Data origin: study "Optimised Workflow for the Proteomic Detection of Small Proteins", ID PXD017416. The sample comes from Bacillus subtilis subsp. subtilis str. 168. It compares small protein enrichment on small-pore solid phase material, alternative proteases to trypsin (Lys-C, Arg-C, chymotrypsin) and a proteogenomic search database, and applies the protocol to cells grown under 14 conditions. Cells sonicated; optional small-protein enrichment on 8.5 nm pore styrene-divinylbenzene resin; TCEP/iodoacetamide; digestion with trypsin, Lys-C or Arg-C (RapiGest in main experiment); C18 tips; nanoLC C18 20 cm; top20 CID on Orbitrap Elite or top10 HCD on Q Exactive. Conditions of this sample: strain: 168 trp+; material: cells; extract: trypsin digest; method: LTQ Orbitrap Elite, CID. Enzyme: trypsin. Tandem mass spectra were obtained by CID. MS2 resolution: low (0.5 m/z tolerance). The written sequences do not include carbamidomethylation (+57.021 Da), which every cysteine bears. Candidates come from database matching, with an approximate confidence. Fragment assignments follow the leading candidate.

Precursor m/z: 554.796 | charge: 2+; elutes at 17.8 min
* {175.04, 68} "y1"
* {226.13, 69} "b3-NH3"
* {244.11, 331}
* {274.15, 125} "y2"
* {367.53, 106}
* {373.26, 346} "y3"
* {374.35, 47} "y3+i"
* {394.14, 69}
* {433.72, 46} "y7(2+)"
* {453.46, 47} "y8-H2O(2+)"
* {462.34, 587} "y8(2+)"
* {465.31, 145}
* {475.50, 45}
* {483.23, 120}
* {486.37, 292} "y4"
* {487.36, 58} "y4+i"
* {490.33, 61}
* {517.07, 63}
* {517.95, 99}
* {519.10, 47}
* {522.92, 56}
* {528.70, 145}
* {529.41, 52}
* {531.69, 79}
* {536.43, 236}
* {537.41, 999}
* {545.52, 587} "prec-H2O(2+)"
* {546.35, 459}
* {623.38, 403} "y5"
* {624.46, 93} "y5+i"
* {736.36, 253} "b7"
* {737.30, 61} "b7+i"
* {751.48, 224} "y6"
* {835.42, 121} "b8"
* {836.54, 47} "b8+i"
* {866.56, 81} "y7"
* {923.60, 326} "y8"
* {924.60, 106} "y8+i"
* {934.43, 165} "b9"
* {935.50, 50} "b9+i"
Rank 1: GQGDQHIVVR
Assignment confidence: near certain
Modified residues: none; Protein: Chaperone protein DnaJ (dnaJ, P17631); Position in protein: 322-331; Cleavage: one end was not made by the enzyme; Order taken from the database: G1-Q2